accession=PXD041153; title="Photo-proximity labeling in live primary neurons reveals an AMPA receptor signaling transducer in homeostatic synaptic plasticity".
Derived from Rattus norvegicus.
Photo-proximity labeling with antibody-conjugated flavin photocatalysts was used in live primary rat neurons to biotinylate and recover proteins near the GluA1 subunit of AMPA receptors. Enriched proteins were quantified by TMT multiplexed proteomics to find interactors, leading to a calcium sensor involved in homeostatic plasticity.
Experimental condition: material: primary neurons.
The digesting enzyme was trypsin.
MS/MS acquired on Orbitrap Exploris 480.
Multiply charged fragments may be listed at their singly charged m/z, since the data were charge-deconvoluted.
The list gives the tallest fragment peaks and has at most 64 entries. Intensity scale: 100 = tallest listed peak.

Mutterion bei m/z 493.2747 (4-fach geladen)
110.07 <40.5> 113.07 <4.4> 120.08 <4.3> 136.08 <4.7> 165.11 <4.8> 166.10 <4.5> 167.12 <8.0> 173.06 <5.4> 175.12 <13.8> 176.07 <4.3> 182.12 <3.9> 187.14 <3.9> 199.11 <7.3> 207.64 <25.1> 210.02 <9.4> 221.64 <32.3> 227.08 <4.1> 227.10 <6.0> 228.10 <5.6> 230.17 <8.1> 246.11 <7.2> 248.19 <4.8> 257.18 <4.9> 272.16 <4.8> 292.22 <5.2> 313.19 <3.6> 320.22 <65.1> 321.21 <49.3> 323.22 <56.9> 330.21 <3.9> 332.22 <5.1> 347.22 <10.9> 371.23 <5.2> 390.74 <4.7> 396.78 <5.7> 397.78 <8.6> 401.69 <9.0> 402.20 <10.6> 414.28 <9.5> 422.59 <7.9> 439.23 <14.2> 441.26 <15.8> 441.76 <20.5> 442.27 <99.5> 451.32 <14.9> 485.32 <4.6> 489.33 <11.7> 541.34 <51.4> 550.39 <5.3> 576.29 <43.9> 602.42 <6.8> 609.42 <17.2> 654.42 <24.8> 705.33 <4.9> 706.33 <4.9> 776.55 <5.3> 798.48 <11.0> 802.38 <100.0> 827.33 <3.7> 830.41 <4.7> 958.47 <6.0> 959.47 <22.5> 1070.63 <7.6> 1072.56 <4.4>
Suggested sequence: (+304.21)-HVLSGTLGVPEHTYR
Estimated confidence: confident
Modifications: a TMTpro tag on the N-terminus; Elemental formula: C82[13C]7H141N23[15N]2O25; Monoisotopic mass: 1969.0706 Da; Share of listed intensity explained: 53%; Bond coverage: 11 of 14; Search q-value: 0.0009; Protein: Thy-1 membrane glycoprotein (Thy1, P01830); Protein's organism: Rattus norvegicus; Order taken from the database: T6-L7, G8-V9, T13-Y14
Annotation:
immonium H: 110.07
immonium Y: 136.08
y(1): 175.12
internal PE-28: 199.11
b(1)(2+): 221.64
internal PE: 227.10
internal SGT-18: 228.10
internal SGT: 246.11
internal GTL: 272.16
b(4)(2+): 371.23
b(5)-18(2+): 390.74
y(6)(2+): 401.69
a(1): 414.28
y(3): 439.23
b(6)-18(2+): 441.26
b(1): 442.27
b(2): 541.34
y(4): 576.29
b(3): 654.42
y(5): 705.33
b(5): 798.48
y(6): 802.38
y(8): 958.47